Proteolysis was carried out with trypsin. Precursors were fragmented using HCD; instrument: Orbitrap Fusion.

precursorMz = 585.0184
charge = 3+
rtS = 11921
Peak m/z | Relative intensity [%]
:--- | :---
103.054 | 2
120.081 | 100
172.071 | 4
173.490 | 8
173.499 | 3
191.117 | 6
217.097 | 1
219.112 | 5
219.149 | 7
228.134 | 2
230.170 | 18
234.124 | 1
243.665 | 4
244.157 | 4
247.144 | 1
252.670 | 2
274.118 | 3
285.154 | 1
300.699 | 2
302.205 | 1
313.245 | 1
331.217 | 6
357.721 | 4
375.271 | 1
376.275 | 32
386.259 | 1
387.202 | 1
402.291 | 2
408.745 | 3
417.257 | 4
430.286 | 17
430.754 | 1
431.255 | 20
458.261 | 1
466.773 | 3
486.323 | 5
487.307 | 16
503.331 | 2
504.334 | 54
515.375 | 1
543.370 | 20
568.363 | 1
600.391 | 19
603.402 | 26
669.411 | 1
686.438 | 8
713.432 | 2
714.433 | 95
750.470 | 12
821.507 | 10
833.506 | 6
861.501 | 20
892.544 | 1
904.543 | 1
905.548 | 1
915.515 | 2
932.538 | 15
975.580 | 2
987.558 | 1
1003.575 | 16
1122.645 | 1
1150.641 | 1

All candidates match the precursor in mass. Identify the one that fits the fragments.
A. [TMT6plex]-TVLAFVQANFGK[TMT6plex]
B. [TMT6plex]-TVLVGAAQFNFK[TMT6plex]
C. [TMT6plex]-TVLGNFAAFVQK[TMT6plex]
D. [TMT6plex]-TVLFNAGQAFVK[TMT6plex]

Which one? C, [TMT6plex]-TVLGNFAAFVQK[TMT6plex]. b and y ion matches: 4 for A, 4 for B, 17 for C and 6 for D.

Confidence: secure
Peak assignments: 120.08 imm F; 172.07 internal-GN; 191.12 internal-FA-CO; 219.11 internal-FA; 219.15 internal-FV-CO; 228.13 internal-VQ; 230.17 intact tag; 244.16 y(2)-NH3++; 247.14 internal-FV; 252.67 y(2)++; 285.15 internal-LGN; 302.21 y(3)++; 331.22 b(1); 376.28 y(1); 402.29 a(2); 430.29 b(2); 486.32 y(2)-H2O; 487.31 y(2)-NH3; 504.33 y(2); 515.38 a(3); 543.37 b(3); 600.39 b(4); 603.40 y(3); 686.44 a(5); 714.43 b(5); 750.47 y(4); 821.51 y(5); 833.51 a(6); 861.50 b(6); 892.54 y(6); 904.54 a(7); 905.55 a(7) M+1; 915.52 b(7)-NH3; 932.54 b(7); 975.58 a(8); 1003.58 b(8); 1122.65 a(9); 1150.64 b(9)